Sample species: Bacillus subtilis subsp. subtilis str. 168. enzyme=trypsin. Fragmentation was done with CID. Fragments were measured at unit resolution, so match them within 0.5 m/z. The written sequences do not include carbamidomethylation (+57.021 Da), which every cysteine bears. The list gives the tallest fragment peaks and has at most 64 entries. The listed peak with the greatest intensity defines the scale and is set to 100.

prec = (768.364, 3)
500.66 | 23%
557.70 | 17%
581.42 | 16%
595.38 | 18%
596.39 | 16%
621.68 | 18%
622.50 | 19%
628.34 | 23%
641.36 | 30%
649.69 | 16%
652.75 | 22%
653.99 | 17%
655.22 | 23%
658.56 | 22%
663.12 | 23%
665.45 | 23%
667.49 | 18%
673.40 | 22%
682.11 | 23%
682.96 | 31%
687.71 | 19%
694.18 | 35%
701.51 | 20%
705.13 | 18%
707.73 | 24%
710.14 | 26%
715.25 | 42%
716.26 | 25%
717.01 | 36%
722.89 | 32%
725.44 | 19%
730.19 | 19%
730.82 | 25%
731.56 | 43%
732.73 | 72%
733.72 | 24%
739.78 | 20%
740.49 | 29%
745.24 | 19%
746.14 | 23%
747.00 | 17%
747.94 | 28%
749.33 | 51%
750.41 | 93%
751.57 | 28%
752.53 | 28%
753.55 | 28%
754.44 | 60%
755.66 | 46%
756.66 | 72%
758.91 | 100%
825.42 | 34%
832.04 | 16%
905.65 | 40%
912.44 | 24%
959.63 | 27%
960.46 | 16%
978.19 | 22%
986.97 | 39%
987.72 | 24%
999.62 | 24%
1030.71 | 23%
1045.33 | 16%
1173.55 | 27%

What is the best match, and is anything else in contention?
1. TIDHVFFVACGGSSAIM[+15.9949]YPSK [99%]

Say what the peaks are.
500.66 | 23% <n/a>
557.70 | 17% <y11^2>
581.42 | 16% <n/a>
595.38 | 18% <n/a>
596.39 | 16% <n/a>
621.68 | 18% <n/a>
622.50 | 19% <n/a>
628.34 | 23% <n/a>
641.36 | 30% <y5>
649.69 | 16% <n/a>
652.75 | 22% <n/a>
653.99 | 17% <n/a>
655.22 | 23% <n/a>
658.56 | 22% <n/a>
663.12 | 23% <n/a>
665.45 | 23% <n/a>
667.49 | 18% <n/a>
673.40 | 22% <n/a>
682.11 | 23% <n/a>
682.96 | 31% <n/a>
687.71 | 19% <n/a>
694.18 | 35% <n/a>
701.51 | 20% <n/a>
705.13 | 18% <n/a>
707.73 | 24% <n/a>
710.14 | 26% <n/a>
715.25 | 42% <n/a>
716.26 | 25% <n/a>
717.01 | 36% <n/a>
722.89 | 32% <n/a>
725.44 | 19% <n/a>
730.19 | 19% <n/a>
730.82 | 25% <n/a>
731.56 | 43% <n/a>
732.73 | 72% <n/a>
733.72 | 24% <n/a>
739.78 | 20% <n/a>
740.49 | 29% <n/a>
745.24 | 19% <n/a>
746.14 | 23% <n/a>
747.00 | 17% <n/a>
747.94 | 28% <n/a>
749.33 | 51% <n/a>
750.41 | 93% <n/a>
751.57 | 28% <n/a>
752.53 | 28% <n/a>
753.55 | 28% <n/a>
754.44 | 60% <y6>
755.66 | 46% <n/a>
756.66 | 72% <n/a>
758.91 | 100% <n/a>
825.42 | 34% <y7>
832.04 | 16% <b16^2>
905.65 | 40% <b17^2>
912.44 | 24% <y8>
959.63 | 27% <b8>
960.46 | 16% <b8+i>
978.19 | 22% <n/a>
986.97 | 39% <b18^2>
987.72 | 24% <y18^2>
999.62 | 24% <y9>
1030.71 | 23% <b9>
1045.33 | 16% <y19^2>
1173.55 | 27% <n/a>

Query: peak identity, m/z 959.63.
m/z: 959.63 | Ion: b8 | Description: the first 8 residues (TIDHVFFV), charge 1+